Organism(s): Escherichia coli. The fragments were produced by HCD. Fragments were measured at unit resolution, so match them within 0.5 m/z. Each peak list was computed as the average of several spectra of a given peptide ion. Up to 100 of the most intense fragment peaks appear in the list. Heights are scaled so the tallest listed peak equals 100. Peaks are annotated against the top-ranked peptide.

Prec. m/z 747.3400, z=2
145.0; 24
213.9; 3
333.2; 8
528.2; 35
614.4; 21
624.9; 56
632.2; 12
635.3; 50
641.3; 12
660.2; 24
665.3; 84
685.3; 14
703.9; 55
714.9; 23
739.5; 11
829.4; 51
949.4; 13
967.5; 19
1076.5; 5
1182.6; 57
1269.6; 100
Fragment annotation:
y3 +SVK 333.2
y6 +SHG 614.4
y7 +A 685.3
y9 +SG 829.4
y12 +TDH 1182.6
y13 +S 1269.6
y13²⁺ 635.3
y14²⁺ +H 703.9
b5 528.2
b6 +H 665.3
b10 967.5
b13²⁺ +HGS 624.9
b10-H2O 949.4
a11 1076.5
Suggested sequence: SHSTDHSGASHGSVK (confidence 99%)
Modified residues: none | Explained intensity: 84% | Bond coverage: 10 of 14 | Protein's organism: Escherichia coli